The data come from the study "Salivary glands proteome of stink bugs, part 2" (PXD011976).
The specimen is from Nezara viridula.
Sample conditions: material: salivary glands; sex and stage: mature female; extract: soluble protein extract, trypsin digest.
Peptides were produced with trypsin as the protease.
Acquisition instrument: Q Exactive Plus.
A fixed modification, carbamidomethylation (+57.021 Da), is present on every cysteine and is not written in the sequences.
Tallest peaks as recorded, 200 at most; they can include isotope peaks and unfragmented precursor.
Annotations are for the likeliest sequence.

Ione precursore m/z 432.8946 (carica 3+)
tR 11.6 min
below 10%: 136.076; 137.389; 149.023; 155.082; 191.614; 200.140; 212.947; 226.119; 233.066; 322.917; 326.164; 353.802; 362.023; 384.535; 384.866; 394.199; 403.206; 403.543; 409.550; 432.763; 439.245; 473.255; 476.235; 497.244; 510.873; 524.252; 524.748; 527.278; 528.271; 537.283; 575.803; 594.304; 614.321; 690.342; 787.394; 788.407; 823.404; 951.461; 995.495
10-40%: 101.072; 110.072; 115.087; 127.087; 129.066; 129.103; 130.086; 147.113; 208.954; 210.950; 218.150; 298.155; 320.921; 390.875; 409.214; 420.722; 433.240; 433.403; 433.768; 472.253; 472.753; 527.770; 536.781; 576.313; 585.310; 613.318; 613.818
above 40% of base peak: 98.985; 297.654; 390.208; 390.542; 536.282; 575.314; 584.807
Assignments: 147.11 y1 +K, 218.15 y2 +A, 575.31 y6, 690.34 y7 +N(+0.98), 787.39 y8 +P, 394.20 y8 2+, 472.25 y9 2+ +R, 536.28 y10 2+ +Q, 584.81 y11 2+ +P, 390.21 y11 3+, 613.32 y12 2+ +G, 409.21 y12 3+, 129.07 b2 +AG, 226.12 b3 +P, 951.46 b10, 476.24 b10 2+, 129.10 y1-H2O, 130.09 y1-NH3, 200.14 y2-H2O, 527.28 y10-H2O 2+, 527.77 y10-NH3 2+, 575.80 y11-H2O 2+, 101.07 a2, 127.09 int. GP-CO, 155.08 int. GP, 439.25 int. GPQR, 497.24 int. QRPN(+0.98), 594.30 int. PQRPN(+0.98), 390.54 y11 3+ isotope, 390.88 y11 3+ 2nd isotope, 409.55 y12 3+ isotope, 472.75 y9 2+ isotope, 473.26 y9 2+ 2nd isotope, 528.27 y10-NH3 2+ isotope, 536.78 y10 2+ isotope, 537.28 y10 2+ 2nd isotope, 576.31 y6 isotope, 585.31 y11 2+ isotope, 613.82 y12 2+ isotope, 614.32 y12 2+ 2nd isotope
Peptide call: AGPQRPN(+0.98)GTAQAK (confident)
Chemical formula: C53H89N19O19; Calculated monoisotopic mass: 1295.6582 Da; Backbone bonds with an ion: 10 of 12; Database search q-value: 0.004; Source protein: small monomeric GTPase (NEZAVI_LOCUS2597, A0A9P0GXN8); Measured neutral mass: 1295.662 Da; Stretches of unproven order: G8-A10